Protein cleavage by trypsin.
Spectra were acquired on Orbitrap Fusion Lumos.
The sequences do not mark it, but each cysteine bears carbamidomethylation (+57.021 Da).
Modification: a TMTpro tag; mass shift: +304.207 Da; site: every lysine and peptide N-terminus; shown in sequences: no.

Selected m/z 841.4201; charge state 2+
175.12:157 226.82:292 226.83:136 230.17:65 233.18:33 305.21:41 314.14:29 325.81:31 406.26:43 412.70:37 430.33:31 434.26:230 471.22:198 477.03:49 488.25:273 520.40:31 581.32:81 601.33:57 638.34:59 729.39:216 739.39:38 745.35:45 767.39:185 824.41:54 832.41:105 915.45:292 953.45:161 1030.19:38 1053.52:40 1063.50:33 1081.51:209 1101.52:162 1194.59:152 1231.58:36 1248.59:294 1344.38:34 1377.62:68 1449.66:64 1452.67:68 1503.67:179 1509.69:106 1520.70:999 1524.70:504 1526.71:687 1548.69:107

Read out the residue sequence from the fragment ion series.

With m/z 841.4201 and charge 2+, the precursor has a neutral mass of 1680.826 Da.

y series (read from the C-terminus; start 19.018, water plus a proton):
y1 175.12: +156.10 = R
y? 488.25: +313.13 = a gap, left open
y? 601.33: +113.08 = L/I
y? 729.39: +128.06 = Q
y? 915.45: +186.06 = a gap that may be W, or A + D, or E + G (this step gives no order)
y? 1101.52: +186.07 = a gap that may be W, or A + D, or E + G (this step gives no order)
y? 1248.59: +147.07 = F
Intact peptide (MH+) less the final y ion: 433.24 = E with the terminal +304.21

b series, reading in from the N-terminus, initial value a proton (1.007):
b1 434.26: +433.25 = E with the terminal +304.21
b2 581.32: +147.06 = F
b3 638.34: +57.02 = G
b4 767.39: +129.05 = E
b5 824.41: +57.02 = G
b6 953.45: +129.04 = E
b7 1081.51: +128.06 = Q
b8 1194.59: +113.08 = L/I

Together the steps give EFGEGEQL<313.13>R, with each open stretch written as its mass. L stands for leucine or isoleucine, which have the same mass.

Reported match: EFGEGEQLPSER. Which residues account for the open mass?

- PSE: calculated 313.127, observed 313.13
The peptide's calculated mass is 1680.828 Da.

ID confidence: 0.99
Assigned peaks: 175.12 -> y1 | 305.21 -> intact tag | 314.14 -> int(PSE) | 406.26 -> a1 | 434.26 -> b1 | 471.22 -> y4-NH3 | 488.25 -> y4 | 581.32 -> b2 | 601.33 -> y5 | 638.34 -> b3 | 729.39 -> y6 | 767.39 -> b4 | 824.41 -> b5 | 832.41 -> precursor-H2O^2 | 915.45 -> y8 | 953.45 -> b6 | 1053.52 -> a7 | 1063.50 -> b7-H2O | 1081.51 -> b7 | 1101.52 -> y10 | 1194.59 -> b8 | 1248.59 -> y11